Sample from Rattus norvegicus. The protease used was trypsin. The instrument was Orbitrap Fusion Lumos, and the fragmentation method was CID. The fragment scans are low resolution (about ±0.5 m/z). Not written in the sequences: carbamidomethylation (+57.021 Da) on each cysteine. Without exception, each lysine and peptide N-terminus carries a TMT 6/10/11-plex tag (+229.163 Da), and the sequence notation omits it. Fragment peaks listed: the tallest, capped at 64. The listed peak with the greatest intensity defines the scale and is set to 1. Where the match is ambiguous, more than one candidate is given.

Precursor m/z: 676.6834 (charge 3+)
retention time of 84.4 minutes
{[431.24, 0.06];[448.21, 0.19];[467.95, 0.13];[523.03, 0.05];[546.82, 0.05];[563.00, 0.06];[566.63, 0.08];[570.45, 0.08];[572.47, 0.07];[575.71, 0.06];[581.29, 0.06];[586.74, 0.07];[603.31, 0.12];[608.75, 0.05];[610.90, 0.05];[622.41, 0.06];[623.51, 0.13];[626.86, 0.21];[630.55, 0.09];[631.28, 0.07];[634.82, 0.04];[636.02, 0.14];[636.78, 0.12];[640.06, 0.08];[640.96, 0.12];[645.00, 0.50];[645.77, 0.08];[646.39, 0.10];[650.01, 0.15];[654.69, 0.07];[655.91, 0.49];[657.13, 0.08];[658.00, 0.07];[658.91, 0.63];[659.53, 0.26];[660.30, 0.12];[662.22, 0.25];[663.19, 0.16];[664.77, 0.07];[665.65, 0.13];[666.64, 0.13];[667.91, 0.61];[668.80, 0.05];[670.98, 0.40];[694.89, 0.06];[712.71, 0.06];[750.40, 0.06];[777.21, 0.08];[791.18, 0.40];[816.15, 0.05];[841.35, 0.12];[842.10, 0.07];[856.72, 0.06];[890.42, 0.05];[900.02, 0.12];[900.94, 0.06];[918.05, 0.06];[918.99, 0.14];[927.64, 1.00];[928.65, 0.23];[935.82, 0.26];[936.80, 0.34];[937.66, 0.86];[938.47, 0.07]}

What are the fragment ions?
y4 (448.21) | y6^2 (467.95) | b4 (603.31) | y9^2 (640.06) | precursor-18^3 (670.98) | b5 (750.40) | b10^2 (791.18) | b11^2 (841.35) | b13^2 (927.64)

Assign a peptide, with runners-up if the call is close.
SNATFQSEKETGDR (99%)